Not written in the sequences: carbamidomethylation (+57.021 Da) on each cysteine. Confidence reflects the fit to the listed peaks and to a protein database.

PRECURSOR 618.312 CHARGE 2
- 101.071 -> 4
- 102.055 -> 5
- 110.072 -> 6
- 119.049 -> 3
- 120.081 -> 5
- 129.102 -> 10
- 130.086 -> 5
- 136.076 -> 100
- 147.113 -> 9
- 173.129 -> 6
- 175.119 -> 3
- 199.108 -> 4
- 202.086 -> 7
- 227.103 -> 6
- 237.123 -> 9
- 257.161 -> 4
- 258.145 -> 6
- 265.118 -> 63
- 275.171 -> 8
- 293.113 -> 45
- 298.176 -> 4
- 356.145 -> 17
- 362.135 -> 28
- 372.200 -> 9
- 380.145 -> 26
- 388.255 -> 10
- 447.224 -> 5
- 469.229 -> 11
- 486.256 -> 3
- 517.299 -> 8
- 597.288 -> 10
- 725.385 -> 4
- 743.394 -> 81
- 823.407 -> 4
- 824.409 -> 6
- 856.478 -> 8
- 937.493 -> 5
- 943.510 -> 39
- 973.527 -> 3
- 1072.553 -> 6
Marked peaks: 136.076 (Imm-Y); 743.394 (y6); 265.118 (a2); 293.113 (b2); 943.510 (y8); 362.135 (b3-H2O); 380.145 (b3); 356.145 (PEE internal); 469.229 (LPEE internal); 597.288 (PEELQ internal); 388.255 (y3); 129.102 (y1-H2O); 372.200 (y6^2+); 147.113 (y1); 517.299 (y4); 275.171 (y2); 856.478 (y7); 227.103 (PE internal); 258.145 (y2-NH3); 1072.553 (y9); 130.086 (y1-NH3); 102.055 (Imm-E); 257.161 (y2-H2O); 298.176 (SLP internal); 101.071 (Imm-Q); 199.108 (PE-CO internal); 725.385 (y6-H2O)
First choice: YESLPEELQK (confidence 99%)
Modified residues: none; Calculated mass: 1234.6081 Da; Intensity explained: 89%; Cleavages seen: 8 of 9; Protein match: Hsp90 co-chaperone Cdc37 (CDC37, Q16543); Residues: 298-307; Observed mass: 1234.609 Da; Residues whose order the peaks leave open: P5-E6

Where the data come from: The analysed material came from Homo sapiens. The sample: material: saliva; clinical group: healthy; fraction: 1. Fragment ions were generated by HCD.